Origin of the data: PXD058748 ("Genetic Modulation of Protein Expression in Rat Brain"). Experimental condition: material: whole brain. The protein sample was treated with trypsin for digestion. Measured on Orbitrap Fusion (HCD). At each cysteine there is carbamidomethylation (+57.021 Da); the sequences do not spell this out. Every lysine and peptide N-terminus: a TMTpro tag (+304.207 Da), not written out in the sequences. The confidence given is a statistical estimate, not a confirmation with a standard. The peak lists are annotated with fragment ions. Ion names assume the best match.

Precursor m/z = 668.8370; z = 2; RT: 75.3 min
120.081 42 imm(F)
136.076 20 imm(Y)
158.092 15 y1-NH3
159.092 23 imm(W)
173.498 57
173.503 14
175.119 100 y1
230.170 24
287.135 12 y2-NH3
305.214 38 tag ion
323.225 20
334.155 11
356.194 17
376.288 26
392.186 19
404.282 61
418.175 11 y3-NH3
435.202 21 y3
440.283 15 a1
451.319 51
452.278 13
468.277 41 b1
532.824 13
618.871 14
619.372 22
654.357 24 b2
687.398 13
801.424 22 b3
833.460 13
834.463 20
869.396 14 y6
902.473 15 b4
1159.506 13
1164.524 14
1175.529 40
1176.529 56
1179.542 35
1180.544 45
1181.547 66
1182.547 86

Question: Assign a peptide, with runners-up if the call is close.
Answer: YWFTMER
Estimated probability: 98%

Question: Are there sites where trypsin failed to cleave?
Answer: It has none.

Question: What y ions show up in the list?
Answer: y1, y3 and y6.

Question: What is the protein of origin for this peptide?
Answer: V-type proton ATPase subunit S1 (Atp6ap1, O54715), residues 332 to 338.